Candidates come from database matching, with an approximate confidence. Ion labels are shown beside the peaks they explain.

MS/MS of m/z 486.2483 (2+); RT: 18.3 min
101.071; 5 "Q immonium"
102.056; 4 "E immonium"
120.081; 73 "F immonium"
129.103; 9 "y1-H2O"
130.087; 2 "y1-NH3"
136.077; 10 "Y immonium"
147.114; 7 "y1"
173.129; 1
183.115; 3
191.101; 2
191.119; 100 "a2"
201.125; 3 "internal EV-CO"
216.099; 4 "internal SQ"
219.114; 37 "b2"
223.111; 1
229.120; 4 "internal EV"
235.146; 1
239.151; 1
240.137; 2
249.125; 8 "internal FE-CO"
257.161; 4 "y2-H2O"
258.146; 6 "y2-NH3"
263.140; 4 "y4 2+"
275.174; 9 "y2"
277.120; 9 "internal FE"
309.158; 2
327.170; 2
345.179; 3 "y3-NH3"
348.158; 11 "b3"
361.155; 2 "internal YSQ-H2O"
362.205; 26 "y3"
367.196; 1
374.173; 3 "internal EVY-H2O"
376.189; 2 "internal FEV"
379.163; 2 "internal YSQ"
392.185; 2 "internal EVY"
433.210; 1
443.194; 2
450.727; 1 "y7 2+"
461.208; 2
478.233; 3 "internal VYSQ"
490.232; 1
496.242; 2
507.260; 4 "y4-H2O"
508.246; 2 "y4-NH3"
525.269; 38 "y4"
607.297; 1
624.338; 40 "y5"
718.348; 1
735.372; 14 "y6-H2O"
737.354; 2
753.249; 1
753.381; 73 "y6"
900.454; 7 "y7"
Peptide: AFEVYSQK
Probability correct: 99%
Formula: C45H66N10O14; Backbone bonds with an ion: 7 of 7; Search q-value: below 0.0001; Source protein: Translocation protein TolB (C3Y92_14110, A0A4P6HM55); Residues: 131-138

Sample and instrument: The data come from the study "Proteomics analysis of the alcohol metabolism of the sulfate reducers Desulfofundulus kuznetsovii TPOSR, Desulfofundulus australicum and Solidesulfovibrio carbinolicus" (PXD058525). Sample conditions: material: cells; genotype: wild type; treatment: electron donor: methanol; dose: 20 mM; medium: sulfate basal medium with cobalt and vitamin B12; time: mid-exponential phase. The protease used was trypsin. Recorded with HCD fragmentation (instrument: Orbitrap Exploris 480).